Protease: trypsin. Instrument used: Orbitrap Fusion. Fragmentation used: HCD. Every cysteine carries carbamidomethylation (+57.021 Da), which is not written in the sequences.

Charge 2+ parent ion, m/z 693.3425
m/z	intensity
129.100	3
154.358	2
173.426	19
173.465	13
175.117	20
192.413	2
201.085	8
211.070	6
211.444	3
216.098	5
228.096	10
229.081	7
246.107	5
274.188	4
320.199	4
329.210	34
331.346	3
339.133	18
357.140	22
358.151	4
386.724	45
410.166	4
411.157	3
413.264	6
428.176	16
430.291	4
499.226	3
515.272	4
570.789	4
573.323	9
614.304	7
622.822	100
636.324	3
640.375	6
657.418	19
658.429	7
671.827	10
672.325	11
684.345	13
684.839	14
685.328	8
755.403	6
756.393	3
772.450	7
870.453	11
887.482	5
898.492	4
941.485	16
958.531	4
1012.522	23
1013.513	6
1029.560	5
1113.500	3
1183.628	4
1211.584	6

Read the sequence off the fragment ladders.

Neutral precursor mass: 1384.670 Da, from m/z 693.3425 at charge 2+.

y series, read from the C-terminus, beginning at water plus a proton (19.018):
y1 175.117: +156.099 = R
y2 274.188: +99.071 = V
y3 430.291: +156.103 = R
y5 657.418: +227.127 = perhaps A + R, or L/I + N, or Q + V (order unknown)
y6 772.450: +115.032 = D
y7 887.482: +115.032 = D
y9 1029.560: +142.078 = maybe A + A
Delta (MH+ - last y): 356.12 = an unassigned stretch

b-ion ladder, read starting at the N-terminus, from a single proton (1.007):
b2 229.081: +228.074 = perhaps M + P, or N + N (order unknown)
b3 357.140: +128.059 = Q
b4 428.176: +71.036 = A

b 428.176 plus y 887.482 differs from the neutral mass plus two protons by 71.03 = A

Together the steps give (228.074 Da)QAADD(227.127 Da)RVR, with each open stretch written as its mass.

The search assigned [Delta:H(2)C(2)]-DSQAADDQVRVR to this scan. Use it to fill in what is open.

228.074: [Delta:H(2)C(2)]-DS, 228.075 by calculation
227.127: QV, 227.127 by calculation
Calculated mass 1384.670 Da; observed 1384.670 Da.

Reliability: high, 90%
Interpreted peaks: {"175.12": "y1", "274.19": "y2", "430.29": "y3", "657.42": "y5", "772.45": "y6", "386.72": "y6++", "887.48": "y7", "1029.56": "y9", "515.27": "y9++", "622.82": "y11++", "229.08": "b2", "357.14": "b3", "428.18": "b4", "1211.58": "b11", "413.26": "y3-NH3", "755.40": "y6-NH3", "870.45": "y7-NH3", "941.49": "y8-NH3", "1012.52": "y9-NH3", "570.79": "y10-NH3++", "614.30": "y11-NH3++", "211.07": "b2-H2O", "339.13": "b3-H2O", "410.17": "b4-H2O", "411.16": "b4-NH3", "201.09": "a2", "684.35": "p-H2O++", "684.84": "p-NH3++", "216.10": "SQ internal"}